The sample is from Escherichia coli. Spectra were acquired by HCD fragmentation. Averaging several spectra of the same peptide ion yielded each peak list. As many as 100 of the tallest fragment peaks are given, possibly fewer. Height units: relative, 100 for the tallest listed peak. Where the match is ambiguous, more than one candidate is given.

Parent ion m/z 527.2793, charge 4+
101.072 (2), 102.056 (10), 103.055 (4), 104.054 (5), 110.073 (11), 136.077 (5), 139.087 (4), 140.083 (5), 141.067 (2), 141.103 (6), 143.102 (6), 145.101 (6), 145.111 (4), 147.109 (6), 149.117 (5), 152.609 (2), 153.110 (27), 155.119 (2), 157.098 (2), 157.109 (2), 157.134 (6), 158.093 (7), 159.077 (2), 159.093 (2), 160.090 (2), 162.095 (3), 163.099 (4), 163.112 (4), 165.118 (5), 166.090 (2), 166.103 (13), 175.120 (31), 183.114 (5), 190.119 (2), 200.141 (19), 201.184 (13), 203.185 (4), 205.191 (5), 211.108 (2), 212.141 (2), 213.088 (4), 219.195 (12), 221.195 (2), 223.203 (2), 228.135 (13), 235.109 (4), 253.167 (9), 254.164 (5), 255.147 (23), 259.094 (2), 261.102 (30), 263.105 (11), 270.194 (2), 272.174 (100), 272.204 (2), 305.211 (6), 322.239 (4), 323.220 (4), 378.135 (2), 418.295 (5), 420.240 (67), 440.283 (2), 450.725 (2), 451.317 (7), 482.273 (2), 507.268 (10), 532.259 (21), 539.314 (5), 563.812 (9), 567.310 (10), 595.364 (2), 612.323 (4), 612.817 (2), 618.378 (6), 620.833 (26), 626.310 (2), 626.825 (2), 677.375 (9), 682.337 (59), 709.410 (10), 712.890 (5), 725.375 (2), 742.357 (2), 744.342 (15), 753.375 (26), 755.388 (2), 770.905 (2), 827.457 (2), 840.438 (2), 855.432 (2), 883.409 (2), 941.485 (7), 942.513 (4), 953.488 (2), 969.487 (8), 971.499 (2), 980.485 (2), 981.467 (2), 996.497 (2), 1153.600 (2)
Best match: (itraq8)-DFDALNILRPDMEPR
Match confidence: near certain
Could also be: none close
Elemental formula: C85[13C]7H148N25[15N]O28S
Calculated monoisotopic mass: 2105.0882 Da
Share of listed intensity explained: 62%
Protein match: Cysteine--tRNA ligase (cysS, P21888)
Protein positions: 99-113
Species: Escherichia coli
Peak identities: {"y2": 272.174, "b1": 420.240, "b3": 682.337, "y1": 175.120, "y10 2+": 620.833, "b4": 753.375, "y2-NH3": 255.147, "y4": 532.259, "internal-LN-CO": 200.141, "y6": 744.342, "internal-LN": 228.135, "internal-FD": 263.105, "y8 2+": 507.268, "b2": 567.310, "E immonium": 102.056, "y9 2+": 563.812, "y11 2+": 677.375, "y1-NH3": 158.093, "cleaved tag": 305.211, "a2": 539.314, "M immonium": 104.054, "y12 2+": 712.890, "y2-H2O": 254.164, "internal-PD": 213.088, "internal-FD-CO": 235.109, "y10-NH3 2+": 612.323, "y7-NH3": 883.409, "a4": 725.375, "internal-LR": 270.194, "y8-NH3": 996.497, "y1-H2O": 157.109, "internal-LRPD": 482.273, "y10-NH3 2+ isotope": 612.817, "y7 2+": 450.725}